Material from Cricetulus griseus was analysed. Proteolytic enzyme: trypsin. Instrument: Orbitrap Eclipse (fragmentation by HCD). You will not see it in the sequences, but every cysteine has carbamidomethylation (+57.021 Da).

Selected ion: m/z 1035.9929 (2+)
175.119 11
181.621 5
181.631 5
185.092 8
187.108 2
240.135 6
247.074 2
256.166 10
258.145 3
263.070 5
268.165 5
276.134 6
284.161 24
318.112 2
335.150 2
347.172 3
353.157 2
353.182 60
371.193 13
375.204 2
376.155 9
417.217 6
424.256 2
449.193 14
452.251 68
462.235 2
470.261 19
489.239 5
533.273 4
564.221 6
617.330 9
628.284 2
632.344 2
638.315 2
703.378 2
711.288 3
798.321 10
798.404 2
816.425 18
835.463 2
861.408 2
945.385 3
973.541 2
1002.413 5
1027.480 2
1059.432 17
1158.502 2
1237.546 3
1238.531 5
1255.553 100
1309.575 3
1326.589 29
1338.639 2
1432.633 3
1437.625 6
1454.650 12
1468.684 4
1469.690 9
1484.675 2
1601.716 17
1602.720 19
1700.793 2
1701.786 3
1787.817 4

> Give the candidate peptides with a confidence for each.
[Acetyl]-AAVSVFQAPVGGFSFDNCR - 99%

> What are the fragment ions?
m/z 1255.553: y_11
m/z 452.251: b_5-H2O
m/z 353.182: b_4-H2O
m/z 1326.589: y_12
m/z 284.161: b_3
m/z 1602.720: y_14 M+1
m/z 470.261: b_5
m/z 816.425: b_8
m/z 1059.432: y_9
m/z 1601.716: y_14
m/z 449.193: y_3
m/z 371.193: b_4
m/z 1454.650: y_13
m/z 175.119: y_1
m/z 798.321: y_6
m/z 256.166: a_3
m/z 617.330: b_6
m/z 185.092: b_2
m/z 276.134: int(FQ)
m/z 240.135: int(AVS-H2O)
m/z 564.221: y_4
m/z 1437.625: y_13-NH3
m/z 1238.531: y_11-NH3
m/z 268.165: int(APV)
m/z 1002.413: y_8
m/z 1787.817: y_16
m/z 347.172: int(FQA)
m/z 711.288: y_5
m/z 1701.786: y_15 M+1
m/z 1237.546: y_11-H2O
m/z 945.385: y_7
m/z 258.145: int(AVS)
m/z 1309.575: y_12-NH3
m/z 335.150: y_2
m/z 1158.502: y_10
m/z 462.235: int(SVFQ)
m/z 1700.793: y_15
m/z 628.284: y_11^2
m/z 375.204: int(VFQ)
m/z 1027.480: precursor-NH3^2
m/z 187.108: int(VS)

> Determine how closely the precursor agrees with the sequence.
The expected m/z is 1035.9887, making the error +4.0 ppm.

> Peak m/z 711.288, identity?
Assignment for m/z 711.288: y_5, i.e. the last 5 residues (FDNCR), charge 1+.

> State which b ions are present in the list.
b2, b3, b4, b5, b6 and b8.